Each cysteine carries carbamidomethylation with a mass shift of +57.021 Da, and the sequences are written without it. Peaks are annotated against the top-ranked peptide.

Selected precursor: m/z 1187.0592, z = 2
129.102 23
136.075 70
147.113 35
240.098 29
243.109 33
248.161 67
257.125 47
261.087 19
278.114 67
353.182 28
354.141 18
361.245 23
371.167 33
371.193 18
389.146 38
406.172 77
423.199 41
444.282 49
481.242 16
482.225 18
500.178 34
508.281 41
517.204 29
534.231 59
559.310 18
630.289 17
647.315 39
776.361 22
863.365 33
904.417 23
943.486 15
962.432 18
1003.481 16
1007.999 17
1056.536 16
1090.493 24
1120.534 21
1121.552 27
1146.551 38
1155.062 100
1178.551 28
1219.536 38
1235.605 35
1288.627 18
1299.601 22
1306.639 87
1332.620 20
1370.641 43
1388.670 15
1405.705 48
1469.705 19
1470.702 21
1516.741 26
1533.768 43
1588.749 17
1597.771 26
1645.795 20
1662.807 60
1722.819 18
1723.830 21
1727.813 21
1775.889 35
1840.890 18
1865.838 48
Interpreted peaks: 147.113 y1, 248.161 y2, 361.245 y3, 508.281 y4, 1299.601 y10, 1370.641 y11, 1469.705 y12, 1597.771 y13, 278.114 b2, 406.172 b3, 534.231 b4, 647.315 b5, 776.361 b6, 904.417 b7, 1003.481 b8, 1865.838 b15, 129.102 y1-18, 444.282 y4-64, 559.310 y5-64, 1235.605 y10-64, 1306.639 y11-64, 1405.705 y12-64, 1533.768 y13-64, 1662.807 y14-64, 1775.889 y15-64, 261.087 b2-17, 389.146 b3-17, 517.204 b4-17, 630.289 b5-17, 1155.062 p-64^2+, 1178.551 p-17^2+, 353.182 int QLE-18, 371.167 int NQQ, 371.193 int QLE, 136.075 Y immonium, 1470.702 y12 iso1
Best hit: YNQQLEQVANNREYDM(+15.99)LTK
Probability correct: 99%
Monoisotopic mass: 2372.1067 Da | Error: -1.2 ppm | Explained intensity: 68% | Precursor neutral mass: 2372.104 Da

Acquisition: Sample organism: Prevotella intermedia ATCC 25611 = DSM 20706. The sample: strain: ATCC 25611; medium: brain-heart infusion and tryptic soy broth with hemin, vitamin K and cysteine; time: 24 h growth. Proteins were digested with trypsin. Analysis was carried out on Orbitrap Fusion Lumos.